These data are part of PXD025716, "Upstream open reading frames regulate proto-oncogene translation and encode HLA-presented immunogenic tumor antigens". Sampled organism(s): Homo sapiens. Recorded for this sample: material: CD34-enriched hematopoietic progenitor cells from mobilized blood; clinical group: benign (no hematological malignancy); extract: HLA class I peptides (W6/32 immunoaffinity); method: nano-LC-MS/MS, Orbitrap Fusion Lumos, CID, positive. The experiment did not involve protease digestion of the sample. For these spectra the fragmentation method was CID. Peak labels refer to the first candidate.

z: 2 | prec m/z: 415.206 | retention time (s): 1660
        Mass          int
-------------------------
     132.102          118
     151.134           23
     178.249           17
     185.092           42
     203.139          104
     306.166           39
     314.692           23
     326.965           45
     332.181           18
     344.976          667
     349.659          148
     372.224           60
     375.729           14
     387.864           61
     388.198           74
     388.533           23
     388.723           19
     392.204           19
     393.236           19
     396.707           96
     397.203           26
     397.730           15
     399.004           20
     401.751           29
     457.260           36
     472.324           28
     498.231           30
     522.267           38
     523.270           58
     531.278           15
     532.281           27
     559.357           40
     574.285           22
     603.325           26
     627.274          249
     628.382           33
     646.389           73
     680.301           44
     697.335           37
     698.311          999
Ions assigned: 132.102: y1, 203.139: y2, 332.181: y3, 574.285: y7, 185.092: b2, 498.231: b7, 627.274: b8, 698.311: b9, 680.301: b9-H2O
Top hit: SPAGGGAEAL
Conf.: confident, 99%
Explained intensity: 47% | Protein's organism: Homo sapiens | Measured neutral mass: 828.397 Da | Order taken from the database: S1-P2, G4-A7